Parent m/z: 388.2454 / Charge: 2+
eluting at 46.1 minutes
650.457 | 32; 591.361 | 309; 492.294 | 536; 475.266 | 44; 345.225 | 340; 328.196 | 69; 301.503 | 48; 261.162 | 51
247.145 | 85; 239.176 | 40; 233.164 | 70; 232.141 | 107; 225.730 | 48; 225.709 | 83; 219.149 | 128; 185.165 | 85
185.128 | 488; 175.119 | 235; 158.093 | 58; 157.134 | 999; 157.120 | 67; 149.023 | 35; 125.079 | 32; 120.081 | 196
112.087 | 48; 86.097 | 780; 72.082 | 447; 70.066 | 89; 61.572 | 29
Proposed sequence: ALVFLGR
Estimated probability: 0.99
Close rivals: n/a
PTMs: none | Calculated monoisotopic mass: 774.4752 Da | Precursor error: +1.3 ppm | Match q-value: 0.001
Explained peaks: 72.082 (imm(V)), 86.097 (imm(L/I)), 112.087 (imm(R-NH3)), 120.081 (imm(F)), 157.134 (a2), 158.093 (y1-NH3), 175.119 (y1), 185.128 (b2), 219.149 (VF-CO internal), 232.141 (y2), 233.164 (FL-CO internal), 247.145 (VF internal), 261.162 (FL internal), 328.196 (y3-NH3), 345.225 (y3), 475.266 (y4-NH3), 492.294 (y4), 591.361 (y5)

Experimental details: The sample analysed here came from Streptomyces peucetius subsp. caesius. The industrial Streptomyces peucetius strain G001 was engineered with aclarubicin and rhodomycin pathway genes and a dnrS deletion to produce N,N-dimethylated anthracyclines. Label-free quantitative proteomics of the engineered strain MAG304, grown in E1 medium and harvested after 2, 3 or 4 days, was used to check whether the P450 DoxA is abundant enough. Proteolysis: trypsin. The measurements used Q Exactive HF as the mass spectrometer and HCD for fragmentation.